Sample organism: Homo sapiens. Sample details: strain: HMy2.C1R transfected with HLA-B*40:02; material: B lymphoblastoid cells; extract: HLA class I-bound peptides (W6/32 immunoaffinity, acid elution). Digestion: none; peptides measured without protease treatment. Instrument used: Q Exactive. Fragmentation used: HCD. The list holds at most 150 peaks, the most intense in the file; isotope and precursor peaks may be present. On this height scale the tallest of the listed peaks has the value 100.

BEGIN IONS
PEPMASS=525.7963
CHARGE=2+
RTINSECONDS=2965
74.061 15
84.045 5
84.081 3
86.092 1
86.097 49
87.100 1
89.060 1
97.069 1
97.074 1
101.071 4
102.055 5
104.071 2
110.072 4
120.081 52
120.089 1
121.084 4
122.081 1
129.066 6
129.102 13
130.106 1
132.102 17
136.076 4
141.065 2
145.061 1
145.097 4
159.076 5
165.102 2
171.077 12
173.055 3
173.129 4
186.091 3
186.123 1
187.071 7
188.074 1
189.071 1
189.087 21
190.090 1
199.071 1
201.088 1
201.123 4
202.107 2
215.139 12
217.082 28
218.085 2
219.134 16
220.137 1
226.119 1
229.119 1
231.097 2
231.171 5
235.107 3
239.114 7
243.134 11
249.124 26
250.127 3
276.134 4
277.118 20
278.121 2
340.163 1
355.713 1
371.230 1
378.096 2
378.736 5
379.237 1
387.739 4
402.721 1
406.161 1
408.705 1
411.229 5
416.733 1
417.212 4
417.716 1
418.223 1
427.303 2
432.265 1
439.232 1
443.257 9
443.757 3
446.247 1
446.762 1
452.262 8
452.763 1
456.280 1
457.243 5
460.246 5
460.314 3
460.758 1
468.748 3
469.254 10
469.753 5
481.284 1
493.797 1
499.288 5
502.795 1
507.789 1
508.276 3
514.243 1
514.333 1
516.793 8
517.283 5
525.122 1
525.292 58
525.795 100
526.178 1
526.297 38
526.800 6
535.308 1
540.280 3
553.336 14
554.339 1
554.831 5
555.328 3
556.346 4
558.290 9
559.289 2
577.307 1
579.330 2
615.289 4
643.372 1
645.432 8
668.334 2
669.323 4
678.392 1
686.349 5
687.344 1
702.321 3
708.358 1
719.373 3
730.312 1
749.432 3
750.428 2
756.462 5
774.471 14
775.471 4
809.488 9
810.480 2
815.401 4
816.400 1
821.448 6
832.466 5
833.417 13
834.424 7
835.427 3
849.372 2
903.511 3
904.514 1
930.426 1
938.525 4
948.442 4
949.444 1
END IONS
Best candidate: FEEGKKISL
Match confidence: 99%
Modified residues: none; Molecular formula: C48H79N11O15; Monoisotopic mass: 1049.5757 Da; Precursor mass error: +2.2 ppm; Backbone bonds with an ion: 7 of 8; From protein: Golgi reassembly-stacking protein 2 (GORASP2, Q9H8Y8); Position in protein: 207-215; Species: Homo sapiens; Measured neutral mass: 1049.578 Da
Peak annotations: 525.80 p++, 120.08 imm(F), 86.10 imm(L/I), 526.30 p++ isotope, 249.12 a2+, 277.12 b2+, 132.10 y1+, 219.13 y2+, 774.47 y7+, 443.26 y8-H2O++, 516.79 p-H2O++, 645.43 y6+, 452.26 y8++, 187.07 int EG, 526.80 p++ 2nd isotope, 102.06 imm(E), 378.74 y7-H2O++, 84.05 imm(E-H2O), 460.25 b8++, 756.46 y7-H2O+, 517.28 p-NH3++, 159.08 int EG-CO, 775.47 y7+ isotope, 201.12 y2-H2O+, 387.74 y7++, 121.08 imm(F) isotope, 903.51 y8+, 84.08 imm(K-NH3), 719.37 b6+, 250.13 a2+ isotope, 443.76 y8-H2O++ isotope, 460.31 y4+, 278.12 b2+ isotope, 427.30 int GKKI, 186.12 int GK, 452.76 y8++ isotope, 406.16 b3+, 379.24 y7-H2O++ isotope, 87.10 imm(L/I) isotope, 904.51 y8+ isotope, 188.07 int EG isotope, 416.73 b7++, 220.14 y2+ isotope
Apparently also in the isolation window: IEKQPPQVL, 2+, precursor 526.31. Ions: 231.17 y2+, 243.13 b2+, 371.23 b3+, 456.28 y4+, 499.29 b4+, 553.34 y5+, 809.49 y7+, 821.45 b7+